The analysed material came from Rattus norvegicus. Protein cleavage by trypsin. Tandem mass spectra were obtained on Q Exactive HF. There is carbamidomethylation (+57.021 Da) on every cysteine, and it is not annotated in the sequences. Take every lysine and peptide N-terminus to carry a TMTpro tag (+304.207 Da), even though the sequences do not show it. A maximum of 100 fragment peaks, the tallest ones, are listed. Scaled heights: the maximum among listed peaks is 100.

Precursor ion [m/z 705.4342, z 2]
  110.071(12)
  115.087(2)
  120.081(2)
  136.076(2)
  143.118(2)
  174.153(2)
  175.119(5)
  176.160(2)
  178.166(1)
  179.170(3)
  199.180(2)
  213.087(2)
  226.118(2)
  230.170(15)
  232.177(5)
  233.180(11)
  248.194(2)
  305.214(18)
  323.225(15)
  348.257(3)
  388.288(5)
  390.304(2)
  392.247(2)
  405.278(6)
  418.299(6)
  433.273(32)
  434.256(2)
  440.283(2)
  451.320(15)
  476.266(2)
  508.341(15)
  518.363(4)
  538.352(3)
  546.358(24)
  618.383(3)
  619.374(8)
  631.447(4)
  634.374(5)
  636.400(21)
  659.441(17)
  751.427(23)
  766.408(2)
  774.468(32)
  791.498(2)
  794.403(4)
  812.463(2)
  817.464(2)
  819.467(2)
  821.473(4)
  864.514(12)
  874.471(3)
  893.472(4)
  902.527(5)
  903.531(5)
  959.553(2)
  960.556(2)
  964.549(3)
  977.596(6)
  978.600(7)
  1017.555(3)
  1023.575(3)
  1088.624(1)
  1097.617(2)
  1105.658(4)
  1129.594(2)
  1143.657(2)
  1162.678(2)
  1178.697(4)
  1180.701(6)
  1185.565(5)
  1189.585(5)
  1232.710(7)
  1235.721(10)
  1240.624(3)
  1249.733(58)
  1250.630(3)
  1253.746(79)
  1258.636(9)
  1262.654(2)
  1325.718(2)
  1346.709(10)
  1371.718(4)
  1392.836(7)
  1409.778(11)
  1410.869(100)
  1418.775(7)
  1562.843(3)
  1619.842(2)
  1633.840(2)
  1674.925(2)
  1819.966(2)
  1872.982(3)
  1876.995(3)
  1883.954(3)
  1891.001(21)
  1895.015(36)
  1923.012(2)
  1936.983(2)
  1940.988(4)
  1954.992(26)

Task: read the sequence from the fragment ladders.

Taking the precursor at m/z 705.4342 with its charge of 2+, we get a neutral mass of 1408.854 Da.

The y series is read from the C-terminus and starts from water plus a proton (19.018):
y1 451.320: +432.302 = K(+304.21)
y2 508.341: +57.021 = G
y3 636.400: +128.059 = Q
y4 751.427: +115.027 = D
y5 864.514: +113.087 = L/I
y6 977.596: +113.082 = L/I
The gap from the last y ion to the whole peptide (MH+) is 432.27, which corresponds to Q with the terminal +304.21

b series read N-terminus first; origin at a proton (1.007):
b1 433.273: +432.266 = Q with the terminal +304.21
b2 546.358: +113.085 = L/I
b3 659.441: +113.083 = L/I
b4 774.468: +115.027 = D
b5 902.527: +128.059 = Q
b6 959.553: +57.026 = G
What is left from the last b ion to MH+ less water: 432.30 = K(+304.21)

The match is QLIDQGK (calculated mass 1408.854 Da). Telling L from I takes more than these masses.

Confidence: 0.99
Annotated peaks: 305.214: whole tag | 405.278: a1 | 433.273: b1 | 451.320: y1 | 508.341: y2 | 518.363: a2 | 546.358: b2 | 619.374: y3-NH3 | 631.447: a3 | 636.400: y3 | 659.441: b3 | 751.427: y4 | 774.468: b4 | 864.514: y5 | 902.527: b5 | 903.531: b5 isotope | 959.553: b6 | 960.556: b6 isotope | 977.596: y6 | 978.600: y6 isotope